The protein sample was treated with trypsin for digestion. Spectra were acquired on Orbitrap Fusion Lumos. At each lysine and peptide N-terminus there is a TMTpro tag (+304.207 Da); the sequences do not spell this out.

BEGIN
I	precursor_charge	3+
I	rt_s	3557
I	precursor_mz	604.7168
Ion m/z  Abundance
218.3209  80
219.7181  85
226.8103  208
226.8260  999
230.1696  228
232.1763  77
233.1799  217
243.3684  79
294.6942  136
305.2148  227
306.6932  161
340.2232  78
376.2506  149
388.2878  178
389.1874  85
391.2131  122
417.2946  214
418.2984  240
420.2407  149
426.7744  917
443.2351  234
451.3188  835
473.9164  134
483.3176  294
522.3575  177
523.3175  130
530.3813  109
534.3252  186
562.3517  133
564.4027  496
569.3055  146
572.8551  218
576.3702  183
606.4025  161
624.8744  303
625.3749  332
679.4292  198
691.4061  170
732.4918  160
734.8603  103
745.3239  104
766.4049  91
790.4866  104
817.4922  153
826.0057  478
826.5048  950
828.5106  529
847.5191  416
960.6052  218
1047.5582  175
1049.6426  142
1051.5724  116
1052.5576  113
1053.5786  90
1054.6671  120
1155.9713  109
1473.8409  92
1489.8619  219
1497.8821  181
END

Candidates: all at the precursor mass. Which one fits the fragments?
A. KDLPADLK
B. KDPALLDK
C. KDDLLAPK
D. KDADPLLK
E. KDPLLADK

A, i.e. KDLPADLK.

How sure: 95%
Identified fragments: tag ion at 305.2148, b(2)^2 at 426.7744, y(1) at 451.3188, b(3)^2 at 483.3176, y(2) at 564.4027, b(6)^2 at 624.8744, b(6)^2 isotope at 625.3749, y(3) at 679.4292, y(5) at 847.5191, y(6) at 960.6052